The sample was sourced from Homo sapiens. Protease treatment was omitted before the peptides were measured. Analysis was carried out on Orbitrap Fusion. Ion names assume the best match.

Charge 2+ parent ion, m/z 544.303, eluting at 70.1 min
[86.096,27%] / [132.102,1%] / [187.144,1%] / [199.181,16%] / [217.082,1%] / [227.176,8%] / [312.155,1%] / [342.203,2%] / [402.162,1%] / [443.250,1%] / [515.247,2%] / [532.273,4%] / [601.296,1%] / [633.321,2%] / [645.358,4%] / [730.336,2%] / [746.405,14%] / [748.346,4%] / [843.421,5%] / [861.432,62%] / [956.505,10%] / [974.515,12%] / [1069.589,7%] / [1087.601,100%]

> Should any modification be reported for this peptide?
Nope.

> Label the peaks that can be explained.
* 132.102 = y1
* 532.273 = y4
* 645.358 = y5
* 746.405 = y6
* 861.432 = y7
* 974.515 = y8
* 227.176 = b2
* 342.203 = b3
* 443.250 = b4
* 956.505 = b8
* 515.247 = y4-NH3
* 843.421 = y7-H2O
* 199.181 = a2
* 1087.601 = p
* 217.082 = internal DT
* 86.096 = immonium L/I

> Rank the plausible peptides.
{"LLDTIRDEI": "secure, 99%"}